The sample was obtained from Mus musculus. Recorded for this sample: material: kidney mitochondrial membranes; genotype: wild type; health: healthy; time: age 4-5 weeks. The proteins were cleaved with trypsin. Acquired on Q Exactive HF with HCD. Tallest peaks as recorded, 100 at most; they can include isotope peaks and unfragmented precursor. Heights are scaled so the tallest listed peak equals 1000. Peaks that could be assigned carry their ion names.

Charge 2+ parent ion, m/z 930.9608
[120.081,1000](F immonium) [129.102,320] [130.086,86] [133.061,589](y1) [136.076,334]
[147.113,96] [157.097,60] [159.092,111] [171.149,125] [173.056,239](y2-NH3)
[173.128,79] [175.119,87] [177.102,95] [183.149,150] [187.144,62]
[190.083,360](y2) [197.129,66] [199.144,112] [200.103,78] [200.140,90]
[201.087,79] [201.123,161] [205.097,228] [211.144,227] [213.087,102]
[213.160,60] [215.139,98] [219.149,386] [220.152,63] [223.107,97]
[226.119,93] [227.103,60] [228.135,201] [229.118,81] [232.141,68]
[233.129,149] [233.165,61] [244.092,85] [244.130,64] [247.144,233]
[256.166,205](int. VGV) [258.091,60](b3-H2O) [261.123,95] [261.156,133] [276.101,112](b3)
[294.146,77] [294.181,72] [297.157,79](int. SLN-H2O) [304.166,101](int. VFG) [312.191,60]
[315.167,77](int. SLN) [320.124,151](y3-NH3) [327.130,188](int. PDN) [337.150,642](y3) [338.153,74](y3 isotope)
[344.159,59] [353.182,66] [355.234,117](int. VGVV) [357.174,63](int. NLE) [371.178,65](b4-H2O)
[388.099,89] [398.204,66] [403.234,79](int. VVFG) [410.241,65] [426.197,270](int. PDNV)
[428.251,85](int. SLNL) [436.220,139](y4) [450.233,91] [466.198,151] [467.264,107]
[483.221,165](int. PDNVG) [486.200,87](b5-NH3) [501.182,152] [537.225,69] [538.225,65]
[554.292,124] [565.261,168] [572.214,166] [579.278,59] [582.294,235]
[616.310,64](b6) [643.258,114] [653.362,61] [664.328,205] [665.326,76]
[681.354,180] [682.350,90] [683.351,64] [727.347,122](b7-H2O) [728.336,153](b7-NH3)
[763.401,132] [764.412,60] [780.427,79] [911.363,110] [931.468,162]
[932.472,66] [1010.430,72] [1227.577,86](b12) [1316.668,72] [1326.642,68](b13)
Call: GMSLNLEPDNVGVVVFGN
Estimated probability: 90%
PTMs: none
Molecular formula: C81H129N21O27S
Theoretical neutral mass: 1859.9087 Da
Error: -0.9 ppm
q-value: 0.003
Source protein: ATP synthase F(1) complex subunit alpha, mitochondrial (Atp5f1a, Q03265)
Organism: Mus musculus
Order not shown by the fragments: G1-S3, L4-L6, E7-G12